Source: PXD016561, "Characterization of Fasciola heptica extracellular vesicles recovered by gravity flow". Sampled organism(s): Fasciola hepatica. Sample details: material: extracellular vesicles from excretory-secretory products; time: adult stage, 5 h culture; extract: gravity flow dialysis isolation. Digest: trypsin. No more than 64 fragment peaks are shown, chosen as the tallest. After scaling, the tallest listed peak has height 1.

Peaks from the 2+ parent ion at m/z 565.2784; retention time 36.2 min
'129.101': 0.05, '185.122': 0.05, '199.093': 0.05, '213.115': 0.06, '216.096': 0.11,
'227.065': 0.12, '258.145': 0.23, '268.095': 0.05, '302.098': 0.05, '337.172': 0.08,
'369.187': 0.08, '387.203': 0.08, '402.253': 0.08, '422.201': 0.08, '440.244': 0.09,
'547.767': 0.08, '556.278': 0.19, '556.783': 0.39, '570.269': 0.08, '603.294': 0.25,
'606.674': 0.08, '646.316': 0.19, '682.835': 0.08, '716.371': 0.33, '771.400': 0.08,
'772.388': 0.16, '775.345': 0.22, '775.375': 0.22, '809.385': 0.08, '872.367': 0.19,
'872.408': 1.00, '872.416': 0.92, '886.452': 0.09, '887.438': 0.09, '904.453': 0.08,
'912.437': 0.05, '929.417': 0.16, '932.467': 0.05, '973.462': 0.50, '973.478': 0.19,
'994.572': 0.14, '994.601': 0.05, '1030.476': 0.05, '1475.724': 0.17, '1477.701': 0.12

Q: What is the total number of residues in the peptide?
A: 10 amino acid residues.

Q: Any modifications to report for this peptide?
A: None.

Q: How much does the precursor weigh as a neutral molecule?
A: By the relation M = (m/z − 1.00728) × 2, M is 1128.542 Da.

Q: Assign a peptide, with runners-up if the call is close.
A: GVTPEEDNLR
Chance of being right: 99%

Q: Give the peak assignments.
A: 129.101 = a2, 258.145 = b3, 402.253 = y3, 556.278 = p-H2O(2+), 646.316 = y5, 775.345 = y6, 872.408 = y7, 973.462 = y8

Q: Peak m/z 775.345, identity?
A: m/z 775.345 is y6: the last 6 residues (EEDNLR), charge 1+.

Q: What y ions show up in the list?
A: y3, y5, y6, y7 and y8.

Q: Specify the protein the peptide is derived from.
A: Band 3 anion transport protein (D915_000149, A0A4E0S3J3), residues 183 to 192.

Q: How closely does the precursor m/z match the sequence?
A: Calculated m/z: 565.2778; error: +1.0 ppm.